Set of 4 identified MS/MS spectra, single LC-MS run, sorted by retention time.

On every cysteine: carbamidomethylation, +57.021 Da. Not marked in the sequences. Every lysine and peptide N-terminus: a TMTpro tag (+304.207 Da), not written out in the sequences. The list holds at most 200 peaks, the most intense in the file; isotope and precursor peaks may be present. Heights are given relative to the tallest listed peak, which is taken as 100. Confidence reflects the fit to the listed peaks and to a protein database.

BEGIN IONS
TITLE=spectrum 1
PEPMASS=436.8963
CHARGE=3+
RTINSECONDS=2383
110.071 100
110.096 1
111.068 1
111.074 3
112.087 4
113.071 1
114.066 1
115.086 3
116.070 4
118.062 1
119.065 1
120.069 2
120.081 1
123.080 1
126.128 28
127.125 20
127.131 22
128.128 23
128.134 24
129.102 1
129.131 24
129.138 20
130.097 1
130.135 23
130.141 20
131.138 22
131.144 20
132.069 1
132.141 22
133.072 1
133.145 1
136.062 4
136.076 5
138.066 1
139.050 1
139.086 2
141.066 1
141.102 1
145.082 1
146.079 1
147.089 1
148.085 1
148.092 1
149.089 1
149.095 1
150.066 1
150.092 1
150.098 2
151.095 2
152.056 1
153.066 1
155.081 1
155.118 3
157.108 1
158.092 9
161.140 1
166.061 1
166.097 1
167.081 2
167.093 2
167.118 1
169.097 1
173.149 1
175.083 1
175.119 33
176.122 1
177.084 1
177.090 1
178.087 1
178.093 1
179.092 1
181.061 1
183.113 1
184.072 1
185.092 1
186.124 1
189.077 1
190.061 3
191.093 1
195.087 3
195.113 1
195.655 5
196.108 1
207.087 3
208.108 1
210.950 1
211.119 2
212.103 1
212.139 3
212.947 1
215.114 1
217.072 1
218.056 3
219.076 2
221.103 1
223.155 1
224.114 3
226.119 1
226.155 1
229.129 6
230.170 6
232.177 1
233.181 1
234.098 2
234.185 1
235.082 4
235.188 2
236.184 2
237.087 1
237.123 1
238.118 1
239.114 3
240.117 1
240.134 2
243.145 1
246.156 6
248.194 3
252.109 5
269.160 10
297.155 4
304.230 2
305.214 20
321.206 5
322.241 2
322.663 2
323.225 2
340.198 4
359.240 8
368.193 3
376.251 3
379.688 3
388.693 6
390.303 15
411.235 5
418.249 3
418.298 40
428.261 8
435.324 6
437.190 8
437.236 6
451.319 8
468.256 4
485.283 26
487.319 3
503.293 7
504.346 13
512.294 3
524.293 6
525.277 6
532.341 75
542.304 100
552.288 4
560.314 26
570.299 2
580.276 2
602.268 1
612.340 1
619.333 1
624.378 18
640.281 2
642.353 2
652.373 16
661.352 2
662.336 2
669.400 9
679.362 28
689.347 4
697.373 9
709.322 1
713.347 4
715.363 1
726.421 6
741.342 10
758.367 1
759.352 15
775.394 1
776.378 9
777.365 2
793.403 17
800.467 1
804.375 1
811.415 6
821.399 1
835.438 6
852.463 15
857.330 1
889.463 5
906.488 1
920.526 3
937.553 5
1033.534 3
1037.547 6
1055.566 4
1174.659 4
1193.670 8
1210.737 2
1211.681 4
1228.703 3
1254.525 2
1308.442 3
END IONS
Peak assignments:
y1: 175.119
y2: 246.156
y3: 359.240
y6: 640.281
b1: 418.298
b2: 532.341
b3: 669.400
b4: 726.421
y1-H2O: 157.108
y1-NH3: 158.092
y2-NH3: 229.129
y4-H3PO4: 428.261
y5-H3PO4: 485.283
y5-H3PO4(2+): 243.145
y6-H3PO4: 542.304
y7-H3PO4: 679.362
y8-H3PO4: 793.403
b3-NH3: 652.373
b6-H3PO4: 852.463
a1: 390.303
a2: 504.346
internal-HG-CO: 167.093
internal-HG: 195.087
internal-NH-CO: 224.114
internal-NH: 252.109
immonium H: 110.071
immonium R-NH3: 112.087
whole tag: 305.214
tag reporter: 126.128
tag reporter: 127.125
tag reporter: 127.131
tag reporter: 128.128
tag reporter: 128.134
tag reporter: 129.131
tag reporter: 129.138
tag reporter: 130.135
tag reporter: 130.141
tag reporter: 131.138
tag reporter: 131.144
tag reporter: 132.141
tag reporter: 133.145
immonium H isotope: 111.074
y1 isotope: 176.122
Shortlist: {"INHGGS[Phospho]LAR": "99%"}

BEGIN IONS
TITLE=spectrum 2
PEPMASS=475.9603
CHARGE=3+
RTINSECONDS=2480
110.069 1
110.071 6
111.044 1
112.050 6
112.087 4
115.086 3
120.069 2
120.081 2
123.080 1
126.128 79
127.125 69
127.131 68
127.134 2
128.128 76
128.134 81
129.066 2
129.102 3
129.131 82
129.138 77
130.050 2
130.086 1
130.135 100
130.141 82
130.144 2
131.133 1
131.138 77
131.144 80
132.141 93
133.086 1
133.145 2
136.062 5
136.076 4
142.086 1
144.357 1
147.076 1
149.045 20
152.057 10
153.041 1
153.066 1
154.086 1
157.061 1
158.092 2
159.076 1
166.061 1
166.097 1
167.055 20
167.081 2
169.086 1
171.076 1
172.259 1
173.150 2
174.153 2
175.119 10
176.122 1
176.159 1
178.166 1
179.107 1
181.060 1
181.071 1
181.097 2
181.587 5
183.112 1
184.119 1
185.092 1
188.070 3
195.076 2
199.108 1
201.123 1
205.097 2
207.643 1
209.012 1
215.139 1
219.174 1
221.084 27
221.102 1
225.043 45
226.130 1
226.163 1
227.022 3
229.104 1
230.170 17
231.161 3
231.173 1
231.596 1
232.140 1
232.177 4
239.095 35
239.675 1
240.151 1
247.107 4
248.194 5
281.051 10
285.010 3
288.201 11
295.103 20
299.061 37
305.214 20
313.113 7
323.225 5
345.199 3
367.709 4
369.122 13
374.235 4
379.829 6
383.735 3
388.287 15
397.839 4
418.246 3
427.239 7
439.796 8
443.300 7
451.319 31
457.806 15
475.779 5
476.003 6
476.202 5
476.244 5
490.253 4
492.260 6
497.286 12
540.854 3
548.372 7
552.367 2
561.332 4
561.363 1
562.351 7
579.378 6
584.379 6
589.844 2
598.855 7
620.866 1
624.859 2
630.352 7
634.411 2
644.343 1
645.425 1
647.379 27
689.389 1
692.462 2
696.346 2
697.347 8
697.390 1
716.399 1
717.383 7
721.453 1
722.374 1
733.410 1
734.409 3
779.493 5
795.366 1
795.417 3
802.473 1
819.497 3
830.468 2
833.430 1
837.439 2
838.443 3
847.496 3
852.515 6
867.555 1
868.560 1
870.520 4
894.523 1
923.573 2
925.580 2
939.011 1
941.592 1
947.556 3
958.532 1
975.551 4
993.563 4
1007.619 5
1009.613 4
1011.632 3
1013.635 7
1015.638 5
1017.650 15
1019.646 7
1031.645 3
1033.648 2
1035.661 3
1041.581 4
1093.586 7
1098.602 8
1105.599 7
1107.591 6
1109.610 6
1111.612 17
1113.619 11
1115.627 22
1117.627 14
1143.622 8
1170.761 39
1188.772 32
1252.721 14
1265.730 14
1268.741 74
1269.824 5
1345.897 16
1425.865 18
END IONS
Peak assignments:
y1: 451.319
y1(2+): 226.163
y2: 579.378
y3: 692.462
y4: 779.493
y5: 894.523
b1(2+): 231.161
b3: 647.379
b4: 734.409
b4(2+): 367.709
b5: 847.496
b6: 975.551
y2-H2O: 561.363
y2-NH3: 562.351
b3-NH3: 630.352
b4-H2O: 716.399
b4-NH3: 717.383
b5-NH3: 830.468
b6-NH3: 958.532
a5: 819.497
a6: 947.556
prec: 1425.865
immonium R-NH3: 112.087
whole tag: 305.214
tag reporter: 126.128
tag reporter: 127.125
tag reporter: 127.131
tag reporter: 127.134
tag reporter: 128.128
tag reporter: 128.134
tag reporter: 129.131
tag reporter: 129.138
tag reporter: 130.135
tag reporter: 130.141
tag reporter: 130.144
tag reporter: 131.133
tag reporter: 131.138
tag reporter: 131.144
tag reporter: 132.141
tag reporter: 133.145
Shortlist: {"RADSLQK": "90%"}

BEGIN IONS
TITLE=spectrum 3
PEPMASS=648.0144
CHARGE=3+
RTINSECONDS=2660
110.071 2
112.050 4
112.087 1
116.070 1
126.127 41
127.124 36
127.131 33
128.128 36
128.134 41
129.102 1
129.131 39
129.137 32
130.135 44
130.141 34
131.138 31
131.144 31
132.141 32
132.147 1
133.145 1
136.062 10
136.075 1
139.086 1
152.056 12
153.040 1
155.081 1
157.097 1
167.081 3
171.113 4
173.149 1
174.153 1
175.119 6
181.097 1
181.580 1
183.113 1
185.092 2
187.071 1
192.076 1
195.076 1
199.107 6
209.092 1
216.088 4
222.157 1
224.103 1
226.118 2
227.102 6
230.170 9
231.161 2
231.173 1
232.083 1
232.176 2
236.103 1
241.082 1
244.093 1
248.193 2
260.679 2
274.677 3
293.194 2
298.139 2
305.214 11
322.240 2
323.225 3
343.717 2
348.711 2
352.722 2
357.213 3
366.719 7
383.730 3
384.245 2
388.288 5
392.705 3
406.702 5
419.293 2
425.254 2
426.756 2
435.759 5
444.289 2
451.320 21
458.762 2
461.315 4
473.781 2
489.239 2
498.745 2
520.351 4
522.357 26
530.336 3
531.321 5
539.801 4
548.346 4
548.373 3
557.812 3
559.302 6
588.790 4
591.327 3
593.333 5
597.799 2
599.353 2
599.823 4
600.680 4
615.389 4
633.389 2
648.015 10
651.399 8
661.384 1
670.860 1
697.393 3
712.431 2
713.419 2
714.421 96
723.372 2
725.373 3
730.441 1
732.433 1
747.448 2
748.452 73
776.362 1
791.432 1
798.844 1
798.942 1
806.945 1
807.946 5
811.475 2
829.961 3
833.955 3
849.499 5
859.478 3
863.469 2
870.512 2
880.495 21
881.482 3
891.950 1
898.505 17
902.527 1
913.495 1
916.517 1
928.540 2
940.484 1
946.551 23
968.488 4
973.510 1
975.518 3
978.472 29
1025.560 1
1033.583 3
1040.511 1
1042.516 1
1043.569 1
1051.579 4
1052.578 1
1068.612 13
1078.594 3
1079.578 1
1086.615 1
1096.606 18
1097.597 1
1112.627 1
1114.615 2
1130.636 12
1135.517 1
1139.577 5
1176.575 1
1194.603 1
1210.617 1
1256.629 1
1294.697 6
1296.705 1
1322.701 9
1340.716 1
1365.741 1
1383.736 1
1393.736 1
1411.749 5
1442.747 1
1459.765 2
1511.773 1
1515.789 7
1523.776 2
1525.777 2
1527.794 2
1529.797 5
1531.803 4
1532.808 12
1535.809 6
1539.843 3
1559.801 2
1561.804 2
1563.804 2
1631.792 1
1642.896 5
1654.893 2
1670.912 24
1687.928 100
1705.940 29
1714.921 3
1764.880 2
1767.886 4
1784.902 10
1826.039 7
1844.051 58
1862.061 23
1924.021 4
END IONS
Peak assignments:
y1: 451.320
y2: 522.357
y3: 651.399
y4: 748.452
y5: 849.499
y5(2+): 425.254
y6: 946.551
y6(2+): 473.781
y7: 1033.583
y8: 1130.636
b1: 461.315
b1(2+): 231.161
b2: 548.346
b2(2+): 274.677
b4(2+): 406.702
b6(2+): 498.745
b8(2+): 597.799
y3-H2O: 633.389
y4-H2O: 730.441
y6-H2O: 928.540
y8-H2O: 1112.627
y10-H3PO4: 1296.705
y11-H3PO4: 1383.736
b2-H2O: 530.336
b2-NH3: 531.321
b4-H3PO4: 714.421
b5-H3PO4: 811.475
b6-H3PO4: 898.505
b6-H2O: 978.472
b8-H3PO4: 1096.606
b8-H2O: 1176.575
b8-H2O(2+): 588.790
b10-H3PO4: 1322.701
b11-H3PO4: 1393.736
a2: 520.351
prec(3+): 648.015
internal-SP-CO: 157.097
internal-SP-H2O: 167.081
internal-PT-CO: 171.113
internal-PT-H2O: 181.097
internal-SP: 185.092
internal-PT: 199.107
internal-PE-H2O: 209.092
internal-PE: 227.102
internal-PEA: 298.139
immonium R-NH3: 112.087
whole tag: 305.214
tag reporter: 126.127
tag reporter: 127.124
tag reporter: 127.131
tag reporter: 128.128
tag reporter: 128.134
tag reporter: 129.131
tag reporter: 129.137
tag reporter: 130.135
tag reporter: 130.141
tag reporter: 131.138
tag reporter: 131.144
tag reporter: 132.141
tag reporter: 132.147
tag reporter: 133.145
Shortlist: {"RSPS[Phospho]PSPTPEAK": "99%"}

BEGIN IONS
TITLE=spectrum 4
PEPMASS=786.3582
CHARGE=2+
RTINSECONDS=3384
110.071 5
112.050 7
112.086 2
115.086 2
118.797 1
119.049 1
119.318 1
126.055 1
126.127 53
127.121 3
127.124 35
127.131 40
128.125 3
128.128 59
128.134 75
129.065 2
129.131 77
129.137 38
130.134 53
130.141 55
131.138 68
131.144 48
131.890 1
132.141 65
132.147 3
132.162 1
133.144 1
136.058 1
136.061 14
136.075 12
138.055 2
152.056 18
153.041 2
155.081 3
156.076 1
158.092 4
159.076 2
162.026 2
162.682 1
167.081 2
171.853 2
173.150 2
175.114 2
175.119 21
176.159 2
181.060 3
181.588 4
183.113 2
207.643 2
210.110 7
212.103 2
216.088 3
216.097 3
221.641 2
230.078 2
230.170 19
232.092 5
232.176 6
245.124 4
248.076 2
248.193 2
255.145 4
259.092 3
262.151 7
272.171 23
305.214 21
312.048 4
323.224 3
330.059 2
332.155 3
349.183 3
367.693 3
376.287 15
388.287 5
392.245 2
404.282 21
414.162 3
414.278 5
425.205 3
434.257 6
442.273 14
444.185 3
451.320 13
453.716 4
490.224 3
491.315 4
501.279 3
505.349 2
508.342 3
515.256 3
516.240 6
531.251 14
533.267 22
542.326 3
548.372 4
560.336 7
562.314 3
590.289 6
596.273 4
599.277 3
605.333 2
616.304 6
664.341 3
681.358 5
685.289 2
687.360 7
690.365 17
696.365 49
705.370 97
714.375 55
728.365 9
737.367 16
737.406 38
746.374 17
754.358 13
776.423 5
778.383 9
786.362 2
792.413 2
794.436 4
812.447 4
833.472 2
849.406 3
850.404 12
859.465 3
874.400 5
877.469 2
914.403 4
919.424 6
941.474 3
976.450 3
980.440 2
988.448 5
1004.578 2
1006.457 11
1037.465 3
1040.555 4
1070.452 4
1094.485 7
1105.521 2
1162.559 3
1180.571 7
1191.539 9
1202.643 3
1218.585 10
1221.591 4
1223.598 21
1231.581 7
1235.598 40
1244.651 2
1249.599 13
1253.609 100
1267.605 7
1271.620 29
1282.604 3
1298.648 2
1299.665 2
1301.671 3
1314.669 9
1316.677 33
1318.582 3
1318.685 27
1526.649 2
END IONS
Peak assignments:
y1: 175.119
y2: 262.151
y3: 349.183
y5: 533.267
y8: 914.403
b1: 404.282
b2: 491.315
y1-NH3: 158.092
y2-NH3: 245.124
y3-NH3: 332.155
y5-H2O: 515.256
y5-NH3: 516.240
y6-CH4SO: 616.304
y8-CH4SO: 850.404
y10-H3PO4: 1070.452
b3-H3PO4: 560.336
b5-H3PO4: 794.436
b5-H2O: 874.400
b6-H3PO4: 941.474
a1: 376.287
prec-H3PO4(2+): 737.367
prec-CH4SO(2+): 754.358
prec(2+): 786.362
immonium R-NH3: 112.086
whole tag: 305.214
tag reporter: 126.127
tag reporter: 127.121
tag reporter: 127.124
tag reporter: 127.131
tag reporter: 128.125
tag reporter: 128.128
tag reporter: 128.134
tag reporter: 129.131
tag reporter: 129.137
tag reporter: 130.134
tag reporter: 130.141
tag reporter: 131.138
tag reporter: 131.144
tag reporter: 132.141
tag reporter: 132.147
tag reporter: 133.144
Shortlist: {"VSS[Phospho]FSM[Oxidation]PSSSR": "90%"}

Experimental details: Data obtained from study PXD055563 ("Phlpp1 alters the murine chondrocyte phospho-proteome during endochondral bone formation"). The origin of the sample is Mus musculus. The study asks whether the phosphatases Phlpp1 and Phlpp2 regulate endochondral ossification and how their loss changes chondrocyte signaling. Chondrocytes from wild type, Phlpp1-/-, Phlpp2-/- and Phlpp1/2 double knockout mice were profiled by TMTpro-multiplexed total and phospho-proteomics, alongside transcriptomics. Enzyme used for proteolysis: trypsin. Mass spectrometer: Orbitrap Fusion Lumos.